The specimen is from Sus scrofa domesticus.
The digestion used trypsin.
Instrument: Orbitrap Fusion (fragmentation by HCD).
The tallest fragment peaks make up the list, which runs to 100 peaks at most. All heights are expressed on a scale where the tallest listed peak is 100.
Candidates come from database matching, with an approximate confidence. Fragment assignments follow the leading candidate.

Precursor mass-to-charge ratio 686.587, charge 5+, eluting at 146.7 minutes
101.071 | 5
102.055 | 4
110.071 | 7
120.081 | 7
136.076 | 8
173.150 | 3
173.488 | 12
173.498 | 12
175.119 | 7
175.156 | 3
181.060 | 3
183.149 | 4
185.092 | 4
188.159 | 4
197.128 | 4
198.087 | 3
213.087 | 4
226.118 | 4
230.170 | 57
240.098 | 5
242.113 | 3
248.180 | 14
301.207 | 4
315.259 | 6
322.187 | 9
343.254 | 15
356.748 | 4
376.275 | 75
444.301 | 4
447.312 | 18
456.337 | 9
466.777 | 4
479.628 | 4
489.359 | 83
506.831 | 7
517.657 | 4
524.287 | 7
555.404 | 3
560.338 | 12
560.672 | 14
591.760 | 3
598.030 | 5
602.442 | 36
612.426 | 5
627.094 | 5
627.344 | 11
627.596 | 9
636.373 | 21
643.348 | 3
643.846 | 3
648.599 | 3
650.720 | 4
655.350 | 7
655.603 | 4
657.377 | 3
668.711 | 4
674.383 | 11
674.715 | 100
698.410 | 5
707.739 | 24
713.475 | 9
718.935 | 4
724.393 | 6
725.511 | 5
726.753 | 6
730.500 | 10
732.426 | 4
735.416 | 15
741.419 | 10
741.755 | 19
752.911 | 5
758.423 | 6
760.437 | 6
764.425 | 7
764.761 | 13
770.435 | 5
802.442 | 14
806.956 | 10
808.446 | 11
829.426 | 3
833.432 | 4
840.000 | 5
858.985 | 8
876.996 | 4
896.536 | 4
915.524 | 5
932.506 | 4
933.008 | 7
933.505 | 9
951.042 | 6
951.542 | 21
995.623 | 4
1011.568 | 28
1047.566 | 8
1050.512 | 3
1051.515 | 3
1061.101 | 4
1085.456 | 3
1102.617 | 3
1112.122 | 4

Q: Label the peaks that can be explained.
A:
ion	m/z
y1 +K(+229.16)	376.275
y2 +I	489.359
y3 +I	602.442
y4 +Q	730.500
b4++	466.777
b6++ +FK(+229.16)	718.935
b6+++	479.628
b8++ +LE	840.000
b8+++	560.338
b9++ +L	896.536
b9+++	598.030
b10+++ +D	636.373
b11++ +D	1011.568
b11+++	674.715
b12++ +V	1061.101
b12+++	707.739
b13+++ +T	741.419
b14+++ +S	770.435
b15+++ +N	808.446
y4-NH3	713.475
y7-H2O	1102.617
b4-NH3	915.524
imm Q	101.071
imm E	102.055
imm F	120.081
tag ion	230.170
b8+++ isotope	560.672
b13+++ isotope	741.755

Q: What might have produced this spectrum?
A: (+229.16)-EK(+229.16)SEFK(+229.16)LELDDVTSNM(+15.99)EQIIK(+229.16) (99%)

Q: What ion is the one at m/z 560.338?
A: For m/z 560.338, the assignment is b8+++: the first 8 residues (EKSEFKLE), charge 3+.

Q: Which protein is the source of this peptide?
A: Myosin-7 (MYH7, P79293), residues 1220 to 1240 (other genes whose proteins hold it: 17).

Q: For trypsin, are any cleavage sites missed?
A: 2 missed: after K2 and K6.